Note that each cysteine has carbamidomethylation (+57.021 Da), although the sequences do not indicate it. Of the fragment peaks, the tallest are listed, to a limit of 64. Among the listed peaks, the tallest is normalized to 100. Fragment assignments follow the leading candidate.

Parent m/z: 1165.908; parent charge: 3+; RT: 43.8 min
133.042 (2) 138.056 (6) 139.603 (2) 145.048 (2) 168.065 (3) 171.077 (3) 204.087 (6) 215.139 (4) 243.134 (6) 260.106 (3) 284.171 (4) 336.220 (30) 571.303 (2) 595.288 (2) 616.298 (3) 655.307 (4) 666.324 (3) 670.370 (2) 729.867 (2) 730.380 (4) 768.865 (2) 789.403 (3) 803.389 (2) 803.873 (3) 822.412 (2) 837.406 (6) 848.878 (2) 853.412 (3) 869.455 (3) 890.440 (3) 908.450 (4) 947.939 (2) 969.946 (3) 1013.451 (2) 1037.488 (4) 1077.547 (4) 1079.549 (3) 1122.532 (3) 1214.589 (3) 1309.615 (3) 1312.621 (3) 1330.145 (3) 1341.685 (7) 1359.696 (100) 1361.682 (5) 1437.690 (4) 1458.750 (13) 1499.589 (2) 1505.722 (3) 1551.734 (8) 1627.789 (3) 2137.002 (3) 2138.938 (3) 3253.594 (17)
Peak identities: y2 = 284.171 | y4 = 571.303 | y5 = 670.370 | y7 = 869.455 | y9 = 1077.547 | y12 = 1359.696 | y13 = 1458.750 | y24++ = 1330.145 | y30 = 3253.594 | b2 = 243.134 | b8 = 837.406 | b9 = 908.450 | b10 = 1037.488 | b15 = 1551.734 | b18++ = 969.946 | b20 = 2137.002 | y12-H2O = 1341.685 | b9-H2O = 890.440 | a2 = 215.139 | internal-CV = 260.106 | imm(C(cam)) = 133.042
Assignment: IEPSSSHVAEGQTLDLNCVVPGQAHAQVTWHK (probable, 90%)
Theoretical neutral mass: 3494.7001 Da; Intensity explained: 61%; Bond coverage: 13 of 31; From protein: Basement membrane-specific heparan sulfate proteoglycan core protein (HSPG2, P98160); Protein's organism: Homo sapiens; Measured neutral mass: 3494.702 Da; Order taken from the database: I1-E2, P3-V8, G11-D15, L16-C18, P21-Q23, A24-H25, A26-Q27, T29-W30, H31-K32

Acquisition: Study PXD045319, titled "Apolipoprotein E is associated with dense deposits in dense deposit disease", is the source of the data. The sample analysed here came from Homo sapiens. The sample: material: laser-microdissected glomeruli (FFPE kidney biopsy). Protease for the digest: trypsin.